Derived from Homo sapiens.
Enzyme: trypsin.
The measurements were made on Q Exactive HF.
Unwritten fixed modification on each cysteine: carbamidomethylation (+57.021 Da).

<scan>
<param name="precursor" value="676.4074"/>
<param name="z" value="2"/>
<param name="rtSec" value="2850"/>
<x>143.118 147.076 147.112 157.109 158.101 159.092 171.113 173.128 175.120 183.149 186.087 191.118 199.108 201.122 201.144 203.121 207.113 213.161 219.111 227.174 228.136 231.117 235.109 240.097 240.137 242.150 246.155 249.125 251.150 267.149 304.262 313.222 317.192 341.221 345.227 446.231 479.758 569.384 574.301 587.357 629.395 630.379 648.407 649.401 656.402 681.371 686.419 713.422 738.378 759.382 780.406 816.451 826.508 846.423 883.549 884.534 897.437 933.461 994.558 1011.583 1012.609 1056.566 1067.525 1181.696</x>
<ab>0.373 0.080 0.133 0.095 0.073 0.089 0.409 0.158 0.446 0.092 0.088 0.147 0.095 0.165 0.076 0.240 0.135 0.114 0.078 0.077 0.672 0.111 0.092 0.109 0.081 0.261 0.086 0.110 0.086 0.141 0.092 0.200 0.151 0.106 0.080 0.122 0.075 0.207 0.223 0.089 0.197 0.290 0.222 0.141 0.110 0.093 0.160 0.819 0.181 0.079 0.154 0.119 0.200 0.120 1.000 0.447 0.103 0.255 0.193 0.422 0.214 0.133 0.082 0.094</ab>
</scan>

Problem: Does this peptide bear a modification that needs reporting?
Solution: No, none to report.

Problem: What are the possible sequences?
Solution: VAGLQGLGSPALIR
ID confidence: 0.99

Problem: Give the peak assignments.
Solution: 143.118 is a2 | 157.109 is y1-H2O | 171.113 is b2 | 175.120 is y1 | 186.087 is QG internal | 227.174 is LI internal | 228.136 is b3 | 242.150 is LQ internal | 313.222 is a4 | 341.221 is b4 | 569.384 is y5 | 656.402 is y6 | 713.422 is y7 | 826.508 is y8 | 883.549 is y9 | 994.558 is y10-NH3 | 1011.583 is y10 | 1181.696 is y12

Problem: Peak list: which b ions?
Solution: b2, b3 and b4.

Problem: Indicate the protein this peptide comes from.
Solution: Protein DDI1 homolog 1 (DDI1, Q8WTU0), residues 134 to 147.

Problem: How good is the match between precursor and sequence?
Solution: A theoretical m/z of 676.4064 puts the error at +1.4 ppm.

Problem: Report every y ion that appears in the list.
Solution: y1, y5, y6, y7, y8, y9, y10 and y12.